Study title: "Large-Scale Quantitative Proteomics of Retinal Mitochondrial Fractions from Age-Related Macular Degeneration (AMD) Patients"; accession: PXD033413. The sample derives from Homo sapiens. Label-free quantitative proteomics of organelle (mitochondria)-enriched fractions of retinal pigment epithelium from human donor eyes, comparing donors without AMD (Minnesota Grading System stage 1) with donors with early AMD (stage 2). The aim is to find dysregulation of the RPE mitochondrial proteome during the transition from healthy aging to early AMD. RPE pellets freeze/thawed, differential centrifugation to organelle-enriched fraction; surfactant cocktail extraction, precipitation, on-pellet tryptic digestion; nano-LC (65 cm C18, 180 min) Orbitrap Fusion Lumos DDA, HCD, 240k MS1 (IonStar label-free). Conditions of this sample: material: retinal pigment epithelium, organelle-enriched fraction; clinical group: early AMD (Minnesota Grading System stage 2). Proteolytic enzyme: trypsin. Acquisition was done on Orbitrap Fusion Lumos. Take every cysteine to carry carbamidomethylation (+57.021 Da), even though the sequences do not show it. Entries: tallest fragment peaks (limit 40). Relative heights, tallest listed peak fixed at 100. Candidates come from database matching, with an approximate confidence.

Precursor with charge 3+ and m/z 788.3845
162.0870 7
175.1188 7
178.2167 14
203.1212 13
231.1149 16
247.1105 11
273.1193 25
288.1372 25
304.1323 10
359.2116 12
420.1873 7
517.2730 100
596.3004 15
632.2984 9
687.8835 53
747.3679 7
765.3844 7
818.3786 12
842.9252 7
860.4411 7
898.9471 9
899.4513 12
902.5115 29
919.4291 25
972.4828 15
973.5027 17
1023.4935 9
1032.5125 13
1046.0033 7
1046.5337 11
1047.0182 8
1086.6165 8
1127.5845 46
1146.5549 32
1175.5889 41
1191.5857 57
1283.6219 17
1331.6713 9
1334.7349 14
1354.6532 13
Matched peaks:
  175.1188 y1
  273.1193 b3
  420.1873 b4
  517.2730 y5
  632.2984 y6
  818.3786 y7
  898.9471 y16²⁺
  899.4513 y16²⁺ M+1
  919.4291 y8
  1032.5125 y9
  1146.5549 y10
  1283.6219 y11
  1354.6532 y12
Leading candidate: SGQFFLESIAHNITWDPTGSR
How sure: very strong
Mods: none
Elemental formula: C106H155N29O33
Bond coverage: 12 of 20
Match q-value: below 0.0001
From protein: DmX-like protein 1 (DMXL1, Q9Y485)
Residues: 104-124
Protein's organism: Homo sapiens
Residues the ladder does not order: S1-Q3, L6-I9, P17-S20